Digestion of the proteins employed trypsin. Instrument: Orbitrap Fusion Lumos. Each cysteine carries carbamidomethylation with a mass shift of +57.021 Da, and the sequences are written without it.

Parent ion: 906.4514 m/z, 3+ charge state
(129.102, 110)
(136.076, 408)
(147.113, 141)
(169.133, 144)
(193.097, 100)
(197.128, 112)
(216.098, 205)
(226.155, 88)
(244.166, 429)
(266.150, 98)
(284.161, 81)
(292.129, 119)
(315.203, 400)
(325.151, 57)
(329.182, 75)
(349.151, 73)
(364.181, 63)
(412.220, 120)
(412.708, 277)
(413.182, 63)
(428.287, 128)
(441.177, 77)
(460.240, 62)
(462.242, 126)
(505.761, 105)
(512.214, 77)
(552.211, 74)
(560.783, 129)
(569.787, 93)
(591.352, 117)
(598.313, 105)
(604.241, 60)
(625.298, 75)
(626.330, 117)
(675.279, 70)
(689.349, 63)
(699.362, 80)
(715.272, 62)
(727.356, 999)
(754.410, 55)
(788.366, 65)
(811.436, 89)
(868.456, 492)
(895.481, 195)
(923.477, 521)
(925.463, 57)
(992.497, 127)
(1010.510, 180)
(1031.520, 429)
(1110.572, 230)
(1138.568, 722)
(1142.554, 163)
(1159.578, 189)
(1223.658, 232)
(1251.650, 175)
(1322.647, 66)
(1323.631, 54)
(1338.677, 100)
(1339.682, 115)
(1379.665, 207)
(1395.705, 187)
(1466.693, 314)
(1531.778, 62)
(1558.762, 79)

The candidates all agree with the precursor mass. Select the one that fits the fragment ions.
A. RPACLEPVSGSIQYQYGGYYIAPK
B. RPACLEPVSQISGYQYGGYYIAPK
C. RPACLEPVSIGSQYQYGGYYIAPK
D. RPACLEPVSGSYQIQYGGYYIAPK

B, that is, RPACLEPVSQISGYQYGGYYIAPK. How many b and y ions match? 22 for A, 28 for B, 22 for C and 20 for D.

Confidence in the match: confident
Interpreted peaks: b6+ = 727.356, b10+ = 1138.568, b8+ = 923.477, y8+ = 868.456, y9+ = 1031.520, y2+ = 244.166, imm. Y = 136.076, y3+ = 315.203, y13+ = 1466.693, b7++ = 412.708, a11+ = 1223.658, a10+ = 1110.572, y12+ = 1379.665, int(SQ) = 216.098, a8+ = 895.481, y10+ = 1159.578, b13+ = 1395.705, b9+ = 1010.510, b11+ = 1251.650, y10-NH3+ = 1142.554, int(PV-CO) = 169.133, y1+ = 147.113, b10-H2O++ = 560.783, y4+ = 428.287, b9-H2O+ = 992.497, b8++ = 462.242, int(PVSQ) = 412.220, int(YQ) = 292.129, b11++ = 626.330, y5+ = 591.352, b12+ iso1 = 1339.682, int(PV) = 197.128, y1-H2O+ = 129.102, b5+ = 598.313, b9++ = 505.761, b12+ = 1338.677, int(PVS-H2O) = 266.150, b10++ = 569.787, y7+ = 811.436, y2-H2O+ = 226.155, int(PVS) = 284.161, a6+ = 699.362, b14+ = 1558.762, int(GYQY) = 512.214, int(YGGY) = 441.177, int(SQI) = 329.182, int(GYQ) = 349.151, y11+ = 1322.647, b13-H2O++ = 689.349, b6++ = 364.181, y6+ = 754.410